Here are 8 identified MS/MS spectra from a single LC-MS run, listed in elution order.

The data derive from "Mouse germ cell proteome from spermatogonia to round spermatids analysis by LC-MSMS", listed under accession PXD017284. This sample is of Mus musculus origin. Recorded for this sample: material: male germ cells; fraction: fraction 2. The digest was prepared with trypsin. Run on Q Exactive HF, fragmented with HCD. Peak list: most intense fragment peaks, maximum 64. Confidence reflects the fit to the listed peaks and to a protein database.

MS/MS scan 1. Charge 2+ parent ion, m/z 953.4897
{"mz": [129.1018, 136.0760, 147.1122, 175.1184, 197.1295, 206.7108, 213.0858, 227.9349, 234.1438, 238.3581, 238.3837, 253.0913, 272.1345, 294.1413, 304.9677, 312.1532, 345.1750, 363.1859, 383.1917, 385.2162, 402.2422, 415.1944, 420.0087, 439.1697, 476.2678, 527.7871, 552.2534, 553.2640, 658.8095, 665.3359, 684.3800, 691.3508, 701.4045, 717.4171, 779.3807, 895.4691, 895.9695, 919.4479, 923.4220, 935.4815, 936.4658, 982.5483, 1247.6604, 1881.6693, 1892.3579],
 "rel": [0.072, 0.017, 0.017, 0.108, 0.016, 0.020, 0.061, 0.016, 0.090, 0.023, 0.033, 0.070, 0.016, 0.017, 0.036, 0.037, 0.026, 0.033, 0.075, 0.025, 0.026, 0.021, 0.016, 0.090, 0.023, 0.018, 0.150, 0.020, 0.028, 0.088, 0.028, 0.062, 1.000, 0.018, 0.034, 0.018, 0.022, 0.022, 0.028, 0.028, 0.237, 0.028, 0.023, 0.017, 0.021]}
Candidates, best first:
* DPVAFQHQHQQLLESK picked at isotope +1 (90%)
Modifications: none | Explained intensity: 20% | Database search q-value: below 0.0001 | Observed mass: 1904.965 Da (M+1 peak)
Peak identities:
129.10: y1-H2O
147.11: y1
213.09: b2
234.14: y2
294.14: b3-H2O
312.15: b3
345.18: y3-H2O
363.19: y3
383.19: b4
476.27: y4
658.81: b11++
717.42: y6
895.47: y15++
895.97: y15++ isotope
923.42: b8
1247.66: y10

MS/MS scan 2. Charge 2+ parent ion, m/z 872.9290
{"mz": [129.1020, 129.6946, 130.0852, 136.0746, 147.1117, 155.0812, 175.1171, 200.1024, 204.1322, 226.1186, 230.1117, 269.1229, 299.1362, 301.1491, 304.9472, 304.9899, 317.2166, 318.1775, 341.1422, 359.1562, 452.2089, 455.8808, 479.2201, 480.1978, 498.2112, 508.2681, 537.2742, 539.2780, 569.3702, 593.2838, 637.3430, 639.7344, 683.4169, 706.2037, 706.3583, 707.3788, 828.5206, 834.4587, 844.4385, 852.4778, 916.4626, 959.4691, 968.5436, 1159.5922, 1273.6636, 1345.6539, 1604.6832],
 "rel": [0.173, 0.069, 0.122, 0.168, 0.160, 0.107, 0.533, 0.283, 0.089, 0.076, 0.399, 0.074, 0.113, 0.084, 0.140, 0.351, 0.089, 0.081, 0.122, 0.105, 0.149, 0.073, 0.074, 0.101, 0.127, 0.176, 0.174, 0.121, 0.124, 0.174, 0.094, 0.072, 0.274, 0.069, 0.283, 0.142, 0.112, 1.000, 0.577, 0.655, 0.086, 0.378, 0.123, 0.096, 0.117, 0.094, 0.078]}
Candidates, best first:
* QASLADSLN[+0.9840]HAVGFASR (99%)
Modifications: deamidation on N9 | Explained intensity: 26% | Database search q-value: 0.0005 | Observed mass: 1743.843 Da
Peak identities:
175.12: y1
200.10: b2
269.12: b3-H2O
537.27: y5
707.38: y7
844.44: y8
959.47: y9
1159.59: y11
1345.65: y13

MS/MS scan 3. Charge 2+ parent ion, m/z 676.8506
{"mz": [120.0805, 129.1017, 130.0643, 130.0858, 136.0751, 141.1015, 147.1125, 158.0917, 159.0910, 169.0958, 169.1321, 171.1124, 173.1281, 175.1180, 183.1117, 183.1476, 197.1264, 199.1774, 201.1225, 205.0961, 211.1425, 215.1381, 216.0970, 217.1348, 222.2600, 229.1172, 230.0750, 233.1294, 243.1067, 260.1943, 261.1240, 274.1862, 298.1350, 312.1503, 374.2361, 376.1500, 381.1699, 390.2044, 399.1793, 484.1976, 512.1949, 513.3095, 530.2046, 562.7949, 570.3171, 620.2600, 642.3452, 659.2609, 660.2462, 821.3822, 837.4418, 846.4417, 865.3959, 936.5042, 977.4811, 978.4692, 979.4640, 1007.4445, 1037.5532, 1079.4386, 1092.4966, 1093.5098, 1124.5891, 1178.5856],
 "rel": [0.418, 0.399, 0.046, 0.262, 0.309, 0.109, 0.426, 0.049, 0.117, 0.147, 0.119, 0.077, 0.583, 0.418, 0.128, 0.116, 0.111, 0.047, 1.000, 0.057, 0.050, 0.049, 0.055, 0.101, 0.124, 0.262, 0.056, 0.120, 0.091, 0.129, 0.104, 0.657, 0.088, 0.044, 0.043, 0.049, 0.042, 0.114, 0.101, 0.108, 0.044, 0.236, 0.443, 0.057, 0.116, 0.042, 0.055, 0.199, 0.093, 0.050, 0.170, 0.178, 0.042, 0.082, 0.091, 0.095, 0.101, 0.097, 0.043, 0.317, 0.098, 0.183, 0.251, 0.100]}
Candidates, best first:
* DLSTVEALQNLK + a sodium ion in place of a proton (+21.982 Da) (site open) (90%)
Observed mass: 1351.687 Da
Peak identities:
129.10: y1-H2O
130.09: y1-NH3
147.11: y1
201.12: a2
229.12: b2
260.19: y2
298.14: b3-H2O
374.24: y3
399.18: b4-H2O
562.79: y10++
837.44: y7
936.50: y8
979.46: b9
1037.55: y9
1093.51: b10
1124.59: y10

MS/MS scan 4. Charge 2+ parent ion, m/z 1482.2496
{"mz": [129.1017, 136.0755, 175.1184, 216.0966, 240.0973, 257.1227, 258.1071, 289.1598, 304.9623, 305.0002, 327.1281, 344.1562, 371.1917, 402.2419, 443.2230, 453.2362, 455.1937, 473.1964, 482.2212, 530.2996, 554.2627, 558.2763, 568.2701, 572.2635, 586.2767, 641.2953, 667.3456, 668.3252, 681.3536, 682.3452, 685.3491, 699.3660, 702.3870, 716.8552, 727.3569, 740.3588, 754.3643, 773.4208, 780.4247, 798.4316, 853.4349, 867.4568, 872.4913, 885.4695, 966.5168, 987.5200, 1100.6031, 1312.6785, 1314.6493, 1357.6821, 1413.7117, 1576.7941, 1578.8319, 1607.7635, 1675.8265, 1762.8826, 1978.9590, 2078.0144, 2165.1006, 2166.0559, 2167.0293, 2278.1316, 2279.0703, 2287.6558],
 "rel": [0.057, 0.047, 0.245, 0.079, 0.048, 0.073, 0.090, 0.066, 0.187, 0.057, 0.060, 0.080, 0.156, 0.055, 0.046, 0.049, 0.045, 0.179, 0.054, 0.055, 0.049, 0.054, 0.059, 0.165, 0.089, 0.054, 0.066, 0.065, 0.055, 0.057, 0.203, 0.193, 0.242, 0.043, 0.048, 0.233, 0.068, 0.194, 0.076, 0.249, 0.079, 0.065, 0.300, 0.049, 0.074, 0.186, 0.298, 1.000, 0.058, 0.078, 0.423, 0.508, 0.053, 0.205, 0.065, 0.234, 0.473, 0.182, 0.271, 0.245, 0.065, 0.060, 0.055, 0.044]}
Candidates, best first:
* VSQQELLSVSESVYTPDIDVATAQINR picked at isotope +1 (99%)
Modifications: none | Explained intensity: 70% | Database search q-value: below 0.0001 | Observed mass: 2962.485 Da (M+1 peak)
Peak identities:
136.08: imm. Y
175.12: y1
216.10: int(SQ)
240.10: int(QE-H2O)
257.12: int(QQ)
258.11: int(QE)
289.16: y2
344.16: int(SQQ)
371.19: int(QEL)
402.24: y3
443.22: b4
473.20: int(SQQE)
530.30: y4
554.26: b5-H2O
572.26: b5
667.35: b6-H2O
668.33: b6-NH3
685.35: b6
702.39: y6
773.42: y7
780.42: b7-H2O
798.43: b7
867.46: b8-H2O
872.49: y8
885.47: b8
966.52: b9-H2O
987.52: y9
1100.60: y10
1312.68: y12
1413.71: y13
1576.79: y14
1762.88: y16
1978.96: y18
2078.01: y19
2278.13: y21

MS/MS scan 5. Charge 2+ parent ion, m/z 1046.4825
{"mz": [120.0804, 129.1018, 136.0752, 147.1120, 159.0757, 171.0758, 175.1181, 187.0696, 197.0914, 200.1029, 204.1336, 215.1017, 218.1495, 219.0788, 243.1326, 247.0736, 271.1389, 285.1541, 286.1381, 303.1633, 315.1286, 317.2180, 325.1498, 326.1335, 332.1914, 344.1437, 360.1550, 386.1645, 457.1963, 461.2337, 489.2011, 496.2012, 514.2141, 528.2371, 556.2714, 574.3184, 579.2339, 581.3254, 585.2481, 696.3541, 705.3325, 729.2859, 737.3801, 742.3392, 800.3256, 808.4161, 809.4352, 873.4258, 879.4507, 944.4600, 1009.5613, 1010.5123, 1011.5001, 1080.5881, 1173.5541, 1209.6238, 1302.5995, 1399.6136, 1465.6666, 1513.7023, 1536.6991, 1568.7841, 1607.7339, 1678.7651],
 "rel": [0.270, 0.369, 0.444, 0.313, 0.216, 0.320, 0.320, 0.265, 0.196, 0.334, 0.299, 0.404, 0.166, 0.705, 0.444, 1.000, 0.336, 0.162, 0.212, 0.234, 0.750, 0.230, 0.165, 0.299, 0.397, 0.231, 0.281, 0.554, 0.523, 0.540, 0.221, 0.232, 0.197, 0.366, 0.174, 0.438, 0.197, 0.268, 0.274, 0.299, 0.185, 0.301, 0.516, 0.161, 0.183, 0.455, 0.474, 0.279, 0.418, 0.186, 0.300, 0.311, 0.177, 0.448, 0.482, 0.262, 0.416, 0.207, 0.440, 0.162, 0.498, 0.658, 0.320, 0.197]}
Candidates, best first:
* VN[+0.9840]AQAAAYEYMAAYIENAK (95%)
Modifications: deamidation on N2 | Explained intensity: 42% | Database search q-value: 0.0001 | Observed mass: 2090.950 Da
Peak identities:
129.10: y1-H2O
136.08: imm. Y
147.11: y1
197.09: b2-H2O
215.10: b2
218.15: y2
271.14: int(AQA)
286.14: b3
315.13: int(N[+0.9840]AQ)
332.19: y3
386.16: int(N[+0.9840]AQA)
461.23: y4
556.27: b6
574.32: y5
737.38: y6
808.42: y7
879.45: y8
1173.55: y10
1302.60: y11
1465.67: y12
1536.70: y13
1607.73: y14
1678.77: y15

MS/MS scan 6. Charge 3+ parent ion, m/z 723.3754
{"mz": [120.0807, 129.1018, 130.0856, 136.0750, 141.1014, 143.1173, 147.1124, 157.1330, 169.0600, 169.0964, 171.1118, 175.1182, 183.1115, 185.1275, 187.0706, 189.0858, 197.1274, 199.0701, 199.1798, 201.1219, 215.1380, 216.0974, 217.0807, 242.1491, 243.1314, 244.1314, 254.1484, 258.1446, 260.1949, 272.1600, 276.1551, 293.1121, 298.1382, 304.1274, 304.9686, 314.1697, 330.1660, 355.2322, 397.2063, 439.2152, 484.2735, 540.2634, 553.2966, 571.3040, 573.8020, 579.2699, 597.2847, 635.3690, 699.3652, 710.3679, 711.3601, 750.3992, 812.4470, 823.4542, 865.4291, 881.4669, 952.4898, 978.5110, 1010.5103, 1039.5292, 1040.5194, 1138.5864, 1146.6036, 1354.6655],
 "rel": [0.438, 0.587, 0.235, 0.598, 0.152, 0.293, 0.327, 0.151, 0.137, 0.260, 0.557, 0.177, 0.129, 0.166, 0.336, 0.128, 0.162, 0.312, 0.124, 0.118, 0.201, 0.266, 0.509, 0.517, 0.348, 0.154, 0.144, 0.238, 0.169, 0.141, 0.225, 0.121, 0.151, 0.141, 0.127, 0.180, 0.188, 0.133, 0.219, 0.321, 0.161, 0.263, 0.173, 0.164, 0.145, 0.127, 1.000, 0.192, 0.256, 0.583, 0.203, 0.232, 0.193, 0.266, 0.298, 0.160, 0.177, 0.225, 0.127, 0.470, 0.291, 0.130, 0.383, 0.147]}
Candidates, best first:
* VAALESQISEVSELLGTYEK picked at isotope +2 (99%)
Modifications: none | Explained intensity: 71% | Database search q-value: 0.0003 | Observed mass: 2167.104 Da (M+2 peak)
Peak identities:
129.10: y1-H2O
130.09: y1-NH3
136.08: imm. Y
143.12: a2
147.11: y1
157.13: int(AL-CO)
171.11: b2
183.11: int(IS-H2O)
185.13: int(AL)
189.09: int(ES-CO)
199.07: int(ES-H2O)
201.12: int(IS)
215.14: int(LE-CO)
216.10: int(SQ)
217.08: int(ES)
242.15: b3
243.13: int(LE)
254.15: int(LGT-H2O)
258.14: y2-H2O
272.16: int(LGT)
276.16: y2
293.11: int(YE)
314.17: int(ALE)
330.17: int(LES)
355.23: b4
439.22: y3
484.27: b5
540.26: y4
553.30: b6-H2O
571.30: b6
579.27: y5-H2O
597.28: y5
699.37: b7
710.37: y6
812.45: b8
823.45: y7
881.47: b9-H2O
952.49: y8
1010.51: b10-H2O
1039.53: y9
1138.59: y10
1354.67: y12

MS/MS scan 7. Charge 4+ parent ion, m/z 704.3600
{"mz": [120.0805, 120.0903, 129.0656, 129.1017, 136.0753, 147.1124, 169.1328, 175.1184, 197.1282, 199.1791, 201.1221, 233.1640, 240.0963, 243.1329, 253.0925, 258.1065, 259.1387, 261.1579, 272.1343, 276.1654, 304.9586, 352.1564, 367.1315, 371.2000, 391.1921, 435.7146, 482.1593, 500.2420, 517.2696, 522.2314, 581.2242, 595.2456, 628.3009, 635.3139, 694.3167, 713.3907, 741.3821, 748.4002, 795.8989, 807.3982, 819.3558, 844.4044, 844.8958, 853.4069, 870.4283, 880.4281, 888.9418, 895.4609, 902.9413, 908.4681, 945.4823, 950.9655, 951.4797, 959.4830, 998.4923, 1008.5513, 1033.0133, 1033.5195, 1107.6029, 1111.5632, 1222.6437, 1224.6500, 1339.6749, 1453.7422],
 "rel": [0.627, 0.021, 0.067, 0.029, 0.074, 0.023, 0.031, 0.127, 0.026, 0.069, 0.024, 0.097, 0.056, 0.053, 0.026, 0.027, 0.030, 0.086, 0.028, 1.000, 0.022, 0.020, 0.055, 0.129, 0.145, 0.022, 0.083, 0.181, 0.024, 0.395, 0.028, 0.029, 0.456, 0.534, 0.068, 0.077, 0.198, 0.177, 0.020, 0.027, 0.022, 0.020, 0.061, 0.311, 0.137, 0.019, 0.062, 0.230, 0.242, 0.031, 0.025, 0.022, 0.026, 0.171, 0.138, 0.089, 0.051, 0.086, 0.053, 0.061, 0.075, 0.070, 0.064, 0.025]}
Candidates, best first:
* RDVEQLEQLIDNHDVIFLLMDTR picked at isotope +2 (99%)
Modifications: none | Explained intensity: 89% | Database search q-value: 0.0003 | Observed mass: 2813.411 Da (M+2 peak)
Peak identities:
120.08: imm. F
175.12: y1
233.16: int(IF-CO)
240.10: int(EQ-H2O)
243.13: int(LE)
253.09: int(HD)
258.11: int(EQ)
259.14: y2-NH3
261.16: int(IF)
272.13: b2
276.17: y2
367.13: int(DNH)
371.20: b3
391.19: y3
435.71: b7++
482.16: int(DNHD)
500.24: b4
522.23: y4
628.30: b5
635.31: y5
713.39: a6
741.38: b6
748.40: y6
795.90: b13++
844.40: b14-H2O++
844.90: b14-NH3++
853.41: b14++
870.43: b7
895.46: y7
902.94: b15++
950.97: b16-NH3++
959.48: b16++
998.49: b8
1008.55: y8
1033.01: b17++
1033.52: b17++ isotope
1107.60: y9
1111.56: b9
1222.64: y10
1224.65: b10
1339.67: b11

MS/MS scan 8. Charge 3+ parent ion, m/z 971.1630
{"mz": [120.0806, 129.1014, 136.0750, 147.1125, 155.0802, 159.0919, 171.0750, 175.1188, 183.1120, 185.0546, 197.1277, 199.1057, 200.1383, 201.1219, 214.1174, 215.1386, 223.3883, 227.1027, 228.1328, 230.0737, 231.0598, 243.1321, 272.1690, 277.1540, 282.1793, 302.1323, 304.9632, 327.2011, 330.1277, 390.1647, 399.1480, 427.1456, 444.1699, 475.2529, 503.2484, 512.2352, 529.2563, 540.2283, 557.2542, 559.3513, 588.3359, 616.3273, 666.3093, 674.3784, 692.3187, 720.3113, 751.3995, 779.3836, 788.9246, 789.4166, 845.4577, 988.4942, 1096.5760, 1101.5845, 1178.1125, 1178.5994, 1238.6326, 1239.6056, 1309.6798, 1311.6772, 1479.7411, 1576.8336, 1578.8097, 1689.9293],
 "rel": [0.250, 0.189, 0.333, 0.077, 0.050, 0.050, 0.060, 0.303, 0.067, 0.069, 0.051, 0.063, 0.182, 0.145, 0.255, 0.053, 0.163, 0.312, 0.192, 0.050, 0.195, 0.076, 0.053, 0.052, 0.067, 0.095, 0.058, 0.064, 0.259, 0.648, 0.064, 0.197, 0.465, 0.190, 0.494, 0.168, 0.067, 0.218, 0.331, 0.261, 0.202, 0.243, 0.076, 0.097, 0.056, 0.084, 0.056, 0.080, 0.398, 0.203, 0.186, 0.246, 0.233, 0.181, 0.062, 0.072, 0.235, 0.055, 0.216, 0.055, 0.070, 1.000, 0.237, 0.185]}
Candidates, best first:
* N[+0.9840]DVNIYPEYILPGIAHLAQDDATIVR (90%)
Modifications: deamidation on N1 | Explained intensity: 76% | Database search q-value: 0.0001 | Observed mass: 2910.467 Da
Peak identities:
136.08: imm. Y
155.08: int(PG)
175.12: y1
197.13: int(TI-H2O)
199.11: int(PE-CO)
200.14: int(NI-CO)
214.12: int(VN)
215.14: int(TI)
227.10: int(PE)
228.13: int(NI)
231.06: b2
277.15: int(IY)
302.13: a3
327.20: int(VNI)
330.13: b3
390.16: int(YPE)
427.15: b4-NH3
444.17: b4
503.25: int(IYPE)
529.26: a5
540.23: b5-NH3
557.25: b5
559.35: y5
616.33: int(PEYIL)
674.38: y6
692.32: a6
720.31: b6
788.92: y15++
789.42: y7
845.46: y16++
988.49: y9
1096.58: y20++
1101.58: y10
1178.11: y21++
1238.63: y11
1309.68: y12
1576.83: y15
1689.93: y16